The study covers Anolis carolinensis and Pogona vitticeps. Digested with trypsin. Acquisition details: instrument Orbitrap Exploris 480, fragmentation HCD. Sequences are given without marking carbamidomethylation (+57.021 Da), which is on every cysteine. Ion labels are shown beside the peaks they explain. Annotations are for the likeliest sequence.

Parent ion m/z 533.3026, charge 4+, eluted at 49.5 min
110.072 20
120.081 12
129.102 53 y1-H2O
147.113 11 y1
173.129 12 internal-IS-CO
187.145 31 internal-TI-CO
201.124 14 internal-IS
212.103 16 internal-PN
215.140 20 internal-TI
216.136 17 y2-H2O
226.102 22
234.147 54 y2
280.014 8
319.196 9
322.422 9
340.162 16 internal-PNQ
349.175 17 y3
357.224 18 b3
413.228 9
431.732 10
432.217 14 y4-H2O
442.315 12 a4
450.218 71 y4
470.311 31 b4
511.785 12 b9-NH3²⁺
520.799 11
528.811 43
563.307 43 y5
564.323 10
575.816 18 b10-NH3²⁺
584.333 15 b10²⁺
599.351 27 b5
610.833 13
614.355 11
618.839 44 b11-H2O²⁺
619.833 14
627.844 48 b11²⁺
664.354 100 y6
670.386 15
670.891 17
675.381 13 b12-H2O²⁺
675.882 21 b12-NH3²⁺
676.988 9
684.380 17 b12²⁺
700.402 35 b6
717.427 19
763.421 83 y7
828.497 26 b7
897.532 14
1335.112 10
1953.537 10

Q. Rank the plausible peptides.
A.
- RISIETKPNQSIVTITDSK - 99%

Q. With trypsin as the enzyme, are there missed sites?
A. Uncut after R1; total 1.

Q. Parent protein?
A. Titin (TTN, A0ABM5EUM0, Pogona vitticeps), residues 15808 to 15826.

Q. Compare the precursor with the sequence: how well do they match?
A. Error in ppm: +5.7 (calculated m/z 533.2996).

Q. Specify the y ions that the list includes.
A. y1, y2, y3, y4, y5, y6 and y7.